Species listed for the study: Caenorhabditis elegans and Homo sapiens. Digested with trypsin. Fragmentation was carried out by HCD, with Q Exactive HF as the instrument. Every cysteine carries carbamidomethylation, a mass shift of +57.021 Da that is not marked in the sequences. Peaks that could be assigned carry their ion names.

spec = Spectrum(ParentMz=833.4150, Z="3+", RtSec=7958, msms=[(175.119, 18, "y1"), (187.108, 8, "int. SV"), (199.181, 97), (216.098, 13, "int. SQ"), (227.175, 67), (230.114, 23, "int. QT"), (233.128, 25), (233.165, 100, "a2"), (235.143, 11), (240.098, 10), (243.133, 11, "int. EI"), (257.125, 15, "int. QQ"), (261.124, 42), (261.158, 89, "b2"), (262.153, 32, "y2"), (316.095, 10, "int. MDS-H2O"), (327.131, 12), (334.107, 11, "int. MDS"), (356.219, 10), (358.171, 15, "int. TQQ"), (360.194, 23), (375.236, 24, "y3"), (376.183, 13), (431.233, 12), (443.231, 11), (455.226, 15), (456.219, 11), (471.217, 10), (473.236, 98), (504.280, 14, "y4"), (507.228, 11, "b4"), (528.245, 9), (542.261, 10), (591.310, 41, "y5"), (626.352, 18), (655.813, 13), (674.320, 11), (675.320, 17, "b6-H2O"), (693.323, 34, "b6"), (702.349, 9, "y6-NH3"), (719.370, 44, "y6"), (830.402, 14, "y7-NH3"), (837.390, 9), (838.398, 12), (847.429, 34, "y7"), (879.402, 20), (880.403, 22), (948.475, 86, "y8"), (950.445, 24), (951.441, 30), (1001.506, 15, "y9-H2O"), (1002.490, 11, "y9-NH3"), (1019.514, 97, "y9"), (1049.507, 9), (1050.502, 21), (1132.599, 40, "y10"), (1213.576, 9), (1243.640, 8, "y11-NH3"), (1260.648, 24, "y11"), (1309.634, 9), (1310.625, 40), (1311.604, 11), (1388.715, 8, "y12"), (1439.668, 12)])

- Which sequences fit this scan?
    FIMDSVSQTTQQLATQQSEISR [0.99]

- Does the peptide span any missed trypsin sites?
  None were missed.

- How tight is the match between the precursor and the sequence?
  Calculation gives m/z 833.4112, hence an error of +4.5 ppm.

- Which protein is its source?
  Peroxisomal membrane protein PEX14 (prx-14, Q93930, Caenorhabditis elegans), residues 143 to 164.

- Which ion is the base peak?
  The ion a2 gives the peak at m/z 233.165; it corresponds to the first 2 residues (FI), charge 1+, minus CO.